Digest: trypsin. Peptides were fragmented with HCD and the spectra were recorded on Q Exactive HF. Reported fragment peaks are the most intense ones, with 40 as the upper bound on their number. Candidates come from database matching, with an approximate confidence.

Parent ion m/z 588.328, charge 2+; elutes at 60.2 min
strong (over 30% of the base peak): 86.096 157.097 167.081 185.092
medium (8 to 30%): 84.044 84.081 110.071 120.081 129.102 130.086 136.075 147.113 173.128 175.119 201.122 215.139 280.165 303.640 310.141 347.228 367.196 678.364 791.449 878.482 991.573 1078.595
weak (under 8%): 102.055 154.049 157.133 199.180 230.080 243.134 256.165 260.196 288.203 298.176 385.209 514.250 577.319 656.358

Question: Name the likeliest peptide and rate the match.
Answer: PSISITTESLK - very high

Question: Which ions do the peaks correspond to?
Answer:
immonium L/I: 86.096
b_2: 185.092
a_2: 157.097
b_2-H2O: 167.081
y_8: 878.482
y_1: 147.113
immonium K-NH3: 84.081
y_1-H2O: 129.102
y_6: 678.364
IT internal: 215.139
y_1-NH3: 130.086
y_10: 1078.595
b_3-H2O: 280.165
immonium E-H2O: 84.044
y_9: 991.573
SI internal: 201.122
b_4-H2O: 367.196
SI-CO internal: 173.128
y_3: 347.228
y_7: 791.449
y_2: 260.196
b_3: 298.176
immonium E: 102.055
y_5: 577.319
b_4: 385.209

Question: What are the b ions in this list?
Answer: b2, b3 and b4.

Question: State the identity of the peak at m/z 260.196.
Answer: m/z 260.196 = y_2; the last 2 residues (LK), charge 1+.

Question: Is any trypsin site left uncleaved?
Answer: No, none.

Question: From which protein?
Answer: Apoptotic chromatin condensation inducer in the nucleus (ACIN1, Q9UKV3, Homo sapiens), residues 862 to 872.